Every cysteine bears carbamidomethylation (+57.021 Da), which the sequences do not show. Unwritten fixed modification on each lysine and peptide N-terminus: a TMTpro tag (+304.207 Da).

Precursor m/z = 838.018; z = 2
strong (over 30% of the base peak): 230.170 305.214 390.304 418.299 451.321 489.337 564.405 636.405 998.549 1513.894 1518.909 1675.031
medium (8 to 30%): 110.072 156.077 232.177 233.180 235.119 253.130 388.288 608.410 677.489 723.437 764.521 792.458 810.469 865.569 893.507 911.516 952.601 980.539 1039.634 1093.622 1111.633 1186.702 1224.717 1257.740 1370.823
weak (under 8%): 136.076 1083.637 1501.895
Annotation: y1 +K = 451.321, y2 +L = 564.405, y3 +L = 677.489, y4 +S = 764.521, y5 +T = 865.569, y6 +S = 952.601, y7 +S = 1039.634, y8 +F = 1186.702, y9 +A = 1257.740, b1 +I = 418.299, b2 +A = 489.337, b3 +F = 636.405, b4 +S = 723.437, b5 +S = 810.469, b6 +T = 911.516, b7 +S = 998.549, b8 +L = 1111.633, b9 +L = 1224.717, b5-H2O = 792.458, b6-H2O = 893.507, b7-H2O = 980.539, b8-H2O = 1093.622, a1 = 390.304, a3 = 608.410, a8 = 1083.637, precursor = 1675.031, tag ion = 305.214
Call: IAFSSTSLLK 0.99
PTMs: only the fixed ones
Monoisotopic mass: 1674.0213 Da
Bonds covered: 9 of 9
From protein: Acyl-coenzyme A thioesterase 9, mitochondrial (ACOT9, Q9Y305)
Precursor neutral mass: 1674.021 Da

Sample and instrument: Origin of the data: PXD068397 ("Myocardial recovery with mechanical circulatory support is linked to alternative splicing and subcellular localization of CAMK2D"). The sample under study is from Homo sapiens. Peptides were produced with trypsin as the protease. What were the spectra measured on? Q Exactive HF-X. Note that fragments of known charge are reported as if singly charged.